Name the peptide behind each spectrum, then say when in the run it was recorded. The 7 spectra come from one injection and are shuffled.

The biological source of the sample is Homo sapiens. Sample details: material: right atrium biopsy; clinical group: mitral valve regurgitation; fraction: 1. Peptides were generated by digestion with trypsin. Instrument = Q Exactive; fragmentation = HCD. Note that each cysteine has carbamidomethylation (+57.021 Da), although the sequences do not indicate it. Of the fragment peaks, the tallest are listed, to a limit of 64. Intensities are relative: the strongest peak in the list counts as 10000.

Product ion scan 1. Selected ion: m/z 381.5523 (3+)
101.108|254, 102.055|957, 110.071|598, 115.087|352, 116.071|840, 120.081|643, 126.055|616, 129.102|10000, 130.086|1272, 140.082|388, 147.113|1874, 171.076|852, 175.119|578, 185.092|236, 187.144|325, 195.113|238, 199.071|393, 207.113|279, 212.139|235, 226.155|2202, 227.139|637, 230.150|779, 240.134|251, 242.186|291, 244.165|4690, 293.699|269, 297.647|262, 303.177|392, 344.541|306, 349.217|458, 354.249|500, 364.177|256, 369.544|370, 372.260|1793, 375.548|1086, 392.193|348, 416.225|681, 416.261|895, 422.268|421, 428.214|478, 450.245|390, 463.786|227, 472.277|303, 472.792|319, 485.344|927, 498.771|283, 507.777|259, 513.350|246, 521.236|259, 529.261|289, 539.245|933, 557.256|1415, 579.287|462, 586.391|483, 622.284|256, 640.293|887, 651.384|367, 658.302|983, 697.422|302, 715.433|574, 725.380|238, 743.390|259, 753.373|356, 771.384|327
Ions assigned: {"immonium K": 101.11, "immonium E": 102.06, "y1-H2O": 129.10, "y1-NH3": 130.09, "y1": 147.11, "a2": 171.08, "b2": 199.07, "int. TK-H2O": 212.14, "y2-H2O": 226.16, "y2-NH3": 227.14, "int. TK": 230.15, "int. LK": 242.19, "y2": 244.17, "y5²⁺": 293.70, "y9³⁺": 344.54, "y6-H2O²⁺": 349.22, "y3-H2O": 354.25, "y3": 372.26, "parent-H2O³⁺": 375.55, "y7²⁺": 422.27, "b4": 428.21, "b8²⁺": 450.25, "y8-H2O²⁺": 463.79, "int. KETL": 472.28, "y8²⁺": 472.79, "y4": 485.34, "b9²⁺": 498.77, "a5": 529.26, "b5-H2O": 539.25, "b5": 557.26, "y5": 586.39, "b6-H2O": 640.29, "b6": 658.30, "y6-H2O": 697.42, "y6": 715.43, "a7": 743.39, "b7-H2O": 753.37, "b7": 771.38}
Ranked matches:
#1 (-17.03)-QSTKETLKPK (99%)
Recorded at 9.8 min

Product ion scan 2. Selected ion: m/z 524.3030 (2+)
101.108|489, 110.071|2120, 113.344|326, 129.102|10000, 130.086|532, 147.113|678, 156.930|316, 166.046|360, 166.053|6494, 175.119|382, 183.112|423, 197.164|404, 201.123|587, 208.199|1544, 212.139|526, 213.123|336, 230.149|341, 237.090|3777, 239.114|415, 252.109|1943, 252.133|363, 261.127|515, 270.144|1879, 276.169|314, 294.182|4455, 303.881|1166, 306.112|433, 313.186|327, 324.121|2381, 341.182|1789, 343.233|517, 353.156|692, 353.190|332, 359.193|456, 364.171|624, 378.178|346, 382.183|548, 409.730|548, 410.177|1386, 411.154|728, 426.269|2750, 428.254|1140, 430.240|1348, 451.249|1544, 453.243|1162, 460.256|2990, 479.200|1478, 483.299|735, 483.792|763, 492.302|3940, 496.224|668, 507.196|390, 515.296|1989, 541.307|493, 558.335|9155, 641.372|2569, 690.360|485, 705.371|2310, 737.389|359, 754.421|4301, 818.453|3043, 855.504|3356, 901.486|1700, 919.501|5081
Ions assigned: {"a1": 101.11, "y1-H2O": 129.10, "y1-NH3": 130.09, "y1": 147.11, "b2-H2O": 212.14, "b2-NH3": 213.12, "b2": 230.15, "b3": 343.23, "y6²⁺": 353.19, "y7²⁺": 409.73, "b4-CH4SO": 426.27, "y8-CH4SO²⁺": 428.25, "b8²⁺": 451.25, "y8²⁺": 460.26, "parent-CH4SO²⁺": 492.30, "parent-H2O²⁺": 515.30, "y5-NH3": 541.31, "y5": 558.34, "y6-CH4SO": 641.37, "y6": 705.37, "y7": 818.45, "y8-CH4SO": 855.50, "b8": 901.49, "y8": 919.50}
Ranked matches:
#1 KTIM(+15.99)PGTRK (99%)
Recorded at 5.2 min

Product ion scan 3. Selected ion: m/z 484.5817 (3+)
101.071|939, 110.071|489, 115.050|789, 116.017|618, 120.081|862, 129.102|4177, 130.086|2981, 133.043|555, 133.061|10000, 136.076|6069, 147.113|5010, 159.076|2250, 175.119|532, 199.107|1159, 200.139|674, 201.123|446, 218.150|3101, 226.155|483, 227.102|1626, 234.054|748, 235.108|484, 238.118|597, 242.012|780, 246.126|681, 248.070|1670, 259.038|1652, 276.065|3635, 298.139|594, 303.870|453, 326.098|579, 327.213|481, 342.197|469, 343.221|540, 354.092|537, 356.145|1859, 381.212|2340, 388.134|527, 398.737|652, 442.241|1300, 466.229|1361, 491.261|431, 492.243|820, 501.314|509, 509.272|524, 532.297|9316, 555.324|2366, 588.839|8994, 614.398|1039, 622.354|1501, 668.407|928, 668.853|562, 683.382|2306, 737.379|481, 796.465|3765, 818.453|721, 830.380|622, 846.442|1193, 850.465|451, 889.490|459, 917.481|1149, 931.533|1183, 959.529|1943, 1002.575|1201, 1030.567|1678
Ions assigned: {"immonium Q": 101.07, "y1-H2O": 129.10, "y1-NH3": 130.09, "immonium C(cam)": 133.04, "immonium Y": 136.08, "y1": 147.11, "y2-H2O": 200.14, "y2-NH3": 201.12, "y2": 218.15, "int. YA": 235.11, "a2": 248.07, "b2": 276.07, "int. LGR": 327.21, "y3": 381.21, "int. GRLD": 442.24, "y4-H2O": 491.26, "y4-NH3": 492.24, "y4": 509.27, "y9²⁺": 532.30, "y10²⁺": 588.84, "y5": 622.35, "y11²⁺": 668.85, "y6": 737.38, "b7": 830.38, "y7": 850.47}
Ranked matches:
#1 DCLGRLDLQYAK (99%)
Recorded at 38.6 min

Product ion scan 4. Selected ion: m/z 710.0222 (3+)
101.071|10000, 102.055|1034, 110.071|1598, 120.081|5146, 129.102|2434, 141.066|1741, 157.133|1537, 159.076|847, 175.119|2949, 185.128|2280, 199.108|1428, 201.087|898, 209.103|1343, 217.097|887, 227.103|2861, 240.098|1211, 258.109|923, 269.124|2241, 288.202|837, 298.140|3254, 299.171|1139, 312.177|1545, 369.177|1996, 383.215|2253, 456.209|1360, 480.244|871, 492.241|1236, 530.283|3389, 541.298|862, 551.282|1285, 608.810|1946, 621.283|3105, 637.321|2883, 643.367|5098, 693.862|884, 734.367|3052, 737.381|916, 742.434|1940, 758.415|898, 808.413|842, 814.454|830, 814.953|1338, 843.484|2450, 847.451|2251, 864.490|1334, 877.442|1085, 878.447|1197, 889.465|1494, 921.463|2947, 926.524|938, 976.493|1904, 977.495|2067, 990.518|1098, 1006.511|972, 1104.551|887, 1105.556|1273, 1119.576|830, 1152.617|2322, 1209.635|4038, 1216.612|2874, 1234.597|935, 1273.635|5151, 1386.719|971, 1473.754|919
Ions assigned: {"immonium Q": 101.07, "immonium E": 102.06, "immonium H": 110.07, "immonium F": 120.08, "b2-H2O": 141.07, "b2": 159.08, "y1": 175.12, "int. PE-CO": 199.11, "int. EA": 201.09, "int. AH": 209.10, "int. PE": 227.10, "b3-H2O": 269.12, "int. PEA": 298.14, "y2": 312.18, "int. PEAA": 369.18, "y3": 383.22, "int. PEAAS": 456.21, "y4": 530.28, "y9-H2O²⁺": 551.28, "y10²⁺": 608.81, "y11²⁺": 637.32, "y5": 643.37, "y12²⁺": 693.86, "y13²⁺": 737.38, "y6": 742.43, "y15²⁺": 808.41, "y7": 843.48, "y17-CH4SO²⁺": 889.47, "y17²⁺": 921.46, "y8-CH4SO": 926.52, "y18-H2O²⁺": 976.49, "y8": 990.52, "y10-CH4SO": 1152.62, "y11-CH4SO": 1209.64, "y10": 1216.61, "y11": 1273.64, "y12": 1386.72, "y13": 1473.75}
Ranked matches:
#1 ASQPEAASLGPEM(+15.99)TVLFAHR (99%)
Recorded at 44.7 min

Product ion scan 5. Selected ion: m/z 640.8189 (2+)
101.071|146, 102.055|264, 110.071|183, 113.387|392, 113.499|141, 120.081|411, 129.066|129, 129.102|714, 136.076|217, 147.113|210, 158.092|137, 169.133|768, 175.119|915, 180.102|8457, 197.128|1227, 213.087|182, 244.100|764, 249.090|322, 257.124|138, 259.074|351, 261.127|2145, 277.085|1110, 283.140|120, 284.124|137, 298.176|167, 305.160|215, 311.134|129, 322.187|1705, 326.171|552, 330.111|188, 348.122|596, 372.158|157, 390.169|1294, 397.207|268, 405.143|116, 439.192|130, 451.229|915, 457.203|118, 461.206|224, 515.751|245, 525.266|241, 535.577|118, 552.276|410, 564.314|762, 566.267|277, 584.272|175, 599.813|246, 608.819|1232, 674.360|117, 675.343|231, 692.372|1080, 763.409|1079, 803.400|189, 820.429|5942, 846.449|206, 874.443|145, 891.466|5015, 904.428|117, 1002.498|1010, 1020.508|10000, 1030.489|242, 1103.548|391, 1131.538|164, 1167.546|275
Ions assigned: {"immonium Q": 101.07, "immonium E": 102.06, "immonium F": 120.08, "int. AG": 129.07, "y1-NH3": 158.09, "y1": 175.12, "b2-CH4SO": 197.13, "int. M(+15.99)E-CO": 249.09, "int. GAQ": 257.12, "int. M(+15.99)E-H2O": 259.07, "b2": 261.13, "int. M(+15.99)E": 277.09, "y2-NH3": 305.16, "y2": 322.19, "b3-CH4SO": 326.17, "int. M(+15.99)EA-H2O": 330.11, "int. M(+15.99)EA": 348.12, "b3-H2O": 372.16, "b3": 390.17, "b4-CH4SO": 397.21, "int. M(+15.99)EAG": 405.14, "y3": 451.23, "b4": 461.21, "b6-CH4SO": 525.27, "y10-CH4SO²⁺": 552.28, "y4": 564.31, "y10²⁺": 584.27, "parent-CH4SO²⁺": 608.82, "y5-H2O": 674.36, "y5-NH3": 675.34, "y5": 692.37, "y6": 763.41, "y7-NH3": 803.40, "y7": 820.43, "y8-NH3": 874.44, "y8": 891.47, "y9-H2O": 1002.50, "y9": 1020.51, "y10-CH4SO": 1103.55, "y10": 1167.55}
Ranked matches:
#1 LM(+15.99)EAGAQIEFR (99%)
Recorded at 33.5 min

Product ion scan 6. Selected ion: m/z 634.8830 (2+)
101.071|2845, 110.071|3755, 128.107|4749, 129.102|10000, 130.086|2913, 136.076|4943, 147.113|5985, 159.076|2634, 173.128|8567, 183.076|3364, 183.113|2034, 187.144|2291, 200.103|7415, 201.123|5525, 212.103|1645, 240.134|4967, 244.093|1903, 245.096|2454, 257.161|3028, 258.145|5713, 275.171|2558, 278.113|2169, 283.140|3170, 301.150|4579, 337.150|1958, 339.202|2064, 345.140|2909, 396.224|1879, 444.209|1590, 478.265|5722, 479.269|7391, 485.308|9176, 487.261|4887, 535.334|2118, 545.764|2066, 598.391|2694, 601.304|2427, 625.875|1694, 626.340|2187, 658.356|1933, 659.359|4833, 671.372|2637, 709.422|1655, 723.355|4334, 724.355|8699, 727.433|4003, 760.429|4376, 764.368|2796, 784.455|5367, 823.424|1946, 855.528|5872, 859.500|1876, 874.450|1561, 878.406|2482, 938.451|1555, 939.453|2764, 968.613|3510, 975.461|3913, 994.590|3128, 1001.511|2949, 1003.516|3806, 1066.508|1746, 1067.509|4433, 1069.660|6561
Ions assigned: {"immonium Q": 101.07, "y1-H2O": 129.10, "y1-NH3": 130.09, "y1": 147.11, "b2-NH3": 183.08, "b2": 200.10, "y2-H2O": 257.16, "y2-NH3": 258.15, "y2": 275.17, "b3-H2O": 283.14, "b3": 301.15, "int. PLQ": 339.20, "b4-H2O": 396.22, "y4": 485.31, "y9²⁺": 535.33, "y5": 598.39, "parent-H2O²⁺": 625.88, "b6": 671.37, "y6-H2O": 709.42, "y6": 727.43, "b7": 784.46, "y7": 855.53, "y8": 968.61, "b9": 994.59, "y9": 1069.66}
Ranked matches:
#1 AQTLKELPLQK (99%)
Recorded at 27.0 min

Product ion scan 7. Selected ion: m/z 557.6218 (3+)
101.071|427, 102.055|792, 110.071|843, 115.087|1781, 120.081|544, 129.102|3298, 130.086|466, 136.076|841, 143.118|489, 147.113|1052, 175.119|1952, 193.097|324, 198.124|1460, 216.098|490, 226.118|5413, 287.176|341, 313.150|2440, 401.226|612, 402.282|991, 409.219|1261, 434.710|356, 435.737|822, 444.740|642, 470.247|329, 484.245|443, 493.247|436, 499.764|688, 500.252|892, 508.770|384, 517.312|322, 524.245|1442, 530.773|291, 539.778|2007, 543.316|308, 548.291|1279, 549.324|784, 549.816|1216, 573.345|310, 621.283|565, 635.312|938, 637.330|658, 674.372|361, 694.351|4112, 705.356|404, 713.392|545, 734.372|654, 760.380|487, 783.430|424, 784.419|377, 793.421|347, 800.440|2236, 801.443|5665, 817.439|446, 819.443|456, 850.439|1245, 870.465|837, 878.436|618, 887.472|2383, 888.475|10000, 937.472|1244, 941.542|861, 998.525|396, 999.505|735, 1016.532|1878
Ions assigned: {"immonium Q": 101.07, "immonium Y": 136.08, "y1": 175.12, "a2": 193.10, "y3": 409.22, "y4": 524.25, "b6": 635.31, "y5": 637.33, "y6": 694.35, "y7": 793.42, "y8": 850.44, "b9": 878.44, "y9": 937.47}
Ranked matches:
#1 GYKGTQVSGVGIDYAR (99%)
Recorded at 29.0 min